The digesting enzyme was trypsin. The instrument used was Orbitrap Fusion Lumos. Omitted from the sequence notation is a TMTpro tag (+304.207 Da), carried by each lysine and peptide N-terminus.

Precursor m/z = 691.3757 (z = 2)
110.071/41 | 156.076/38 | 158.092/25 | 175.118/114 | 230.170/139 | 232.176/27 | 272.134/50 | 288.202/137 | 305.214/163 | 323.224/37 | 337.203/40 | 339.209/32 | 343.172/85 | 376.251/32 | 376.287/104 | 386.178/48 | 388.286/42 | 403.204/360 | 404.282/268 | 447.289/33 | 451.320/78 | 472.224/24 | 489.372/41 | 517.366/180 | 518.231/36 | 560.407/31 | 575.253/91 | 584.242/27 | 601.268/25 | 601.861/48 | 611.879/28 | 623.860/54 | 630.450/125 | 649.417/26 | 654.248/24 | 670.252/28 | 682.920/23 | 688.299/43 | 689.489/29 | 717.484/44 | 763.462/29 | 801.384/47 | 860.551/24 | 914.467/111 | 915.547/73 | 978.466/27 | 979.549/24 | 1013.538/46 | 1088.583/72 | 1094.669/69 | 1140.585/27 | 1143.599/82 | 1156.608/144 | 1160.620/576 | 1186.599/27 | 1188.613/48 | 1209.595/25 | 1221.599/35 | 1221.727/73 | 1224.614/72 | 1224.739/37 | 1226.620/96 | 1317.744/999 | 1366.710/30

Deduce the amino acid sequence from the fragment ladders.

The precursor has m/z 691.3757 and charge 2+, which gives a neutral mass of 1380.737 Da.

y series, read from the C-terminus, starting from water plus a proton (19.018):
y1 175.118: +156.100 = R
y3 403.204: +228.086 = a mass that would fit M + P, or N + N
y4 518.231: +115.027 = D
y? 978.466: +460.235 = a gap that this step does not resolve
Step from the last y ion to MH+: 403.28 = V with the terminal +304.21

From the N-terminus, the b series, with one proton (1.007) as its origin:
b1 404.282: +403.275 = V with the terminal +304.21
b2 517.366: +113.084 = L/I
b3 630.450: +113.084 = L/I
b4 717.484: +87.034 = S
b6 979.549: +262.065 = a mass that would fit D + M(+15.99), or M + M
From the final b ion to the full peptide (MH+, water subtracted): 384.18 = a gap that this step does not resolve

Between the cleavages of b 717.484 and y 518.231, by the precursor mass: 147.04 = M(+15.99)

Partial sequence: VLLSM(ox)D(228.086 Da)R. I and L are not distinguished.

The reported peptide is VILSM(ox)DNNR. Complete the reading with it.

- NN: calculated 228.086, observed 228.086
Calculated mass 1380.736 Da; observed 1380.737 Da.

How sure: very high
Peak identities: y1-NH3 (158.092), y1 (175.118), y2-NH3 (272.134), intact tag (305.214), a1 (376.287), y3-NH3 (386.178), y3 (403.204), b1 (404.282), a2 (489.372), b2 (517.366), y4 (518.231), y5-CH4SO (601.268), b3 (630.450), y6-CH4SO (688.299), a4 (689.489), b4 (717.484), y7-CH4SO (801.384), y8-CH4SO (914.467), b6-CH4SO (915.547), y8 (978.466), b6 (979.549)